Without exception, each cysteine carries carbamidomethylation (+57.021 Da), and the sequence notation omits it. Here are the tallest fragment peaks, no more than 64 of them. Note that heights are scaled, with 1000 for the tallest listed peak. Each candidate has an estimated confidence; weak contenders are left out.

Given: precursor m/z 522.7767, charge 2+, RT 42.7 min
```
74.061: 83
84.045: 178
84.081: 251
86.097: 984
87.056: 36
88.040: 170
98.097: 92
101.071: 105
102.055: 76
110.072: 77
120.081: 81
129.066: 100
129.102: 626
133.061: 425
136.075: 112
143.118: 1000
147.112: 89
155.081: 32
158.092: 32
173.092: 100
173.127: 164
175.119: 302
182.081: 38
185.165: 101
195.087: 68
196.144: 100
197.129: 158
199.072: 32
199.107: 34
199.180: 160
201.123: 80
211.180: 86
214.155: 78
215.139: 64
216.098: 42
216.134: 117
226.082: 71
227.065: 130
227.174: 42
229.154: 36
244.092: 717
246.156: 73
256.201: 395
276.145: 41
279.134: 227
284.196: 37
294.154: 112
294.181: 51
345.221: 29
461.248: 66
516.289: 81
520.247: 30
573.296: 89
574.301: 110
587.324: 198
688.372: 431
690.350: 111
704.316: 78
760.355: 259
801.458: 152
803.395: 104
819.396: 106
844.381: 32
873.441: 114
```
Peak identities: 175.119 y1 +R | 345.221 y3 +AV | 516.289 y5 +GN | 587.324 y6 +A | 688.372 y7 +T | 801.458 y8 +I | 244.092 b2 +DQ | 158.092 y1-NH3 | 226.082 b2-H2O | 227.065 b2-NH3 | 88.040 a1 | 216.098 a2 | 74.061 imm(T) | 84.045 imm(Q-NH3) | 86.097 imm(L/I) | 87.056 imm(N) | 101.071 imm(Q)
Call: DQITAGNAVR
How sure: 99%
Elemental formula: C42H73N15O16
Precursor error: +2.8 ppm
Backbone bonds with an ion: 6 of 9
Protein's organism: Danio rerio
Precursor neutral mass: 1043.539 Da
Order not fixed by the main ion series: D1-Q2, G6-N7, A8-V9

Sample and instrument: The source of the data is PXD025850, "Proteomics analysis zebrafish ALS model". Material from Danio rerio was analysed. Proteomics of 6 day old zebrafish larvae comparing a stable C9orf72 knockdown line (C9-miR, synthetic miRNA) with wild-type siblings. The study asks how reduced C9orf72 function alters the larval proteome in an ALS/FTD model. The sample: material: whole larvae; time: 6 days post fertilization. Digestion of the proteins employed trypsin. The mass spectrometer used for acquisition was Q Exactive.